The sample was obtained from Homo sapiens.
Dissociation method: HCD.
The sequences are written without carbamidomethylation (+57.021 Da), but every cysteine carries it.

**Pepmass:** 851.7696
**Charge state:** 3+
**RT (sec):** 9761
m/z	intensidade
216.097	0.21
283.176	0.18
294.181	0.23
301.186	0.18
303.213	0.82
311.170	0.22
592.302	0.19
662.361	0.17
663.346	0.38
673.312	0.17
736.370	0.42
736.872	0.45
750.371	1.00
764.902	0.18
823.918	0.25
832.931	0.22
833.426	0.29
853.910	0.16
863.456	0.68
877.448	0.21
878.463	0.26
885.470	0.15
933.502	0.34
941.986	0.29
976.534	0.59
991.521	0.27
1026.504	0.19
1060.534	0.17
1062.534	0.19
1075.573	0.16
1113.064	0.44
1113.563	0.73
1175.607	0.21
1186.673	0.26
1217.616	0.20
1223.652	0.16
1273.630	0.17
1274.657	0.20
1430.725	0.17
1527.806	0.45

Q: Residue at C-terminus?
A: R = arginine.

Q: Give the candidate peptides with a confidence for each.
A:
1. AGSINEVAFHPDEPIIISASSDKR, probability 99%

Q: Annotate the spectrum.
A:
y7 750.371
y2 303.213
y20^2+ iso1 1113.563
y8 863.456
y9 976.534
y14 1527.806
y20^2+ 1113.064
y6 663.346
y17^2+ 941.986
y15^2+ iso1 833.426
y18^2+ 991.521
y11 1186.673
y15-H2O^2+ 823.918
y15^2+ 832.931
b4-H2O 311.170
b3 216.097
b10 1026.504
y5 592.302
y13 1430.725

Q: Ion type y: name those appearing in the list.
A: y2, y5, y6, y7, y8, y9, y11, y13, y14, y15, y17, y18 and y20.

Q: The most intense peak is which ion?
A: The ion y7 accounts for m/z 750.371: the last 7 residues (SASSDKR), charge 1+.